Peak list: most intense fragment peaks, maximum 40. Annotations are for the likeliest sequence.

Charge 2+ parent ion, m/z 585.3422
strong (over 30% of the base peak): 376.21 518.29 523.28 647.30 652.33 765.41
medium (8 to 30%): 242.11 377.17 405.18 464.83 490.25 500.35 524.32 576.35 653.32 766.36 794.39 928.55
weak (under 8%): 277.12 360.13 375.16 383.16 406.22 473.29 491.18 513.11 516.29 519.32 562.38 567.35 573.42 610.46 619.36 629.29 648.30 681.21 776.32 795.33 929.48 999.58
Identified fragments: 376.21 -> y1 +K[+229.1629]; 523.28 -> y2 +F; 652.33 -> y3 +E; 765.41 -> y4 +I; 383.16 -> y4++; 928.55 -> y5 +Y; 464.83 -> y5++; 999.58 -> y6 +A; 242.11 -> b3 +GIA; 405.18 -> b4 +Y; 518.29 -> b5 +I; 647.30 -> b6 +E; 794.39 -> b7 +F; 629.29 -> b6-H2O; 776.32 -> b7-H2O; 490.25 -> a5; 619.36 -> a6; 500.35 -> y6++ or b5-H2O; 576.35 -> parent-H2O++; 406.22 -> b4 isotope; 519.32 -> b5 isotope; 524.32 -> y2 isotope; 648.30 -> b6 isotope; 653.32 -> y3 isotope; 766.36 -> y4 isotope; 795.33 -> b7 isotope; 929.48 -> y5 isotope
Likeliest peptide: GIAYIEFK[+229.1629]
Estimated confidence: 0.99
Mods: a TMT 6/10/11-plex tag on K8
Monoisotopic mass: 1168.6695 Da
Precursor mass error: +0.3 ppm
Intensity explained: 91%
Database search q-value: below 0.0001
Protein: Nucleolin (NCL, P19338)
Position in protein: 430-437
Taxon: Homo sapiens
Measured neutral mass: 1168.670 Da

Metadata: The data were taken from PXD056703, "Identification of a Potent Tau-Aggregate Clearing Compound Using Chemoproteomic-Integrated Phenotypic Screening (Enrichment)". Organism of origin: Homo sapiens. Chemoproteomic target identification for a tau-aggregate clearing compound: SH-SY5Y cells were treated with photoaffinity/alkyne probe compounds with or without excess competitor compound, and probe-labelled proteins were enriched and quantified by TMT multiplexing. The study aims to find the protein targets (e.g. ER thioredoxin-domain proteins) that mediate tau aggregate clearance. Recorded for this sample: strain: SH-SY5Y; material: cell lysate; extract: streptavidin enrichment of probe-labelled proteins. The proteins had been digested by trypsin. Which instrument and fragmentation? Orbitrap Fusion Lumos and CID. Fragment tolerance: 0.5 m/z.